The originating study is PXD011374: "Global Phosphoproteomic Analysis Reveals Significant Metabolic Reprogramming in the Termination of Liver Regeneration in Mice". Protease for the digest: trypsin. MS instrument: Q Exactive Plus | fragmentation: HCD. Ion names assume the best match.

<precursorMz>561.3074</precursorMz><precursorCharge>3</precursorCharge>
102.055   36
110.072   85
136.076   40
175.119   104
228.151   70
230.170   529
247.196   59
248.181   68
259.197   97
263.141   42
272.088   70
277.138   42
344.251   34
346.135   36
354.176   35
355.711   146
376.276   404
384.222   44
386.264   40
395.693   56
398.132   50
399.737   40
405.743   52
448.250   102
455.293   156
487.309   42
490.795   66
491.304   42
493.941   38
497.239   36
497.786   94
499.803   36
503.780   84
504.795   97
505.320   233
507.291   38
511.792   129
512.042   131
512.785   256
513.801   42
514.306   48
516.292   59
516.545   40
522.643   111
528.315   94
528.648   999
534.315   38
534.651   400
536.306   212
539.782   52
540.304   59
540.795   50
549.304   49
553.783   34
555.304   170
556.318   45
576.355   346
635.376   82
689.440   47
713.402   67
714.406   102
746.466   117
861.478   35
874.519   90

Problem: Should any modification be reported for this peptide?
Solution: Yes, it carries a TMT 6/10/11-plex tag on the N-terminus, phosphorylation on S2 and a TMT 6/10/11-plex tag on K12.

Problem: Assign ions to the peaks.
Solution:
* 528.648 = precursor-H3PO4 3+
* 230.170 = intact tag
* 376.276 = y1
* 576.355 = y3
* 505.320 = y2
* 555.304 = precursor-H2O 3+
* 455.293 = b2-H3PO4
* 355.711 = b5-H3PO4 2+
* 746.466 = y5
* 448.250 = b8-H3PO4 2+
* 504.795 = b9-H3PO4 2+
* 874.519 = y7
* 228.151 = b2-H3PO4 2+
* 395.693 = b5-H2O 2+
* 689.440 = y4
* 556.318 = y10-H2O 2+
* 384.222 = b6-H3PO4 2+
* 487.309 = y2-H2O
* 277.138 = b2 2+
* 497.239 = b8 2+
* 102.055 = imm. E
* 354.176 = b4 2+
* 553.783 = b9 2+

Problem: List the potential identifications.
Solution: [+229.1629]-RS[+79.9663]PGTGAGLAEK[+229.1629]
ID confidence: 0.98

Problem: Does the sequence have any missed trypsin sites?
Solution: 1; cleavage was missed after R1.

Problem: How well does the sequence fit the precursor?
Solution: With a calculated m/z of 561.3061, the error comes to +2.3 ppm.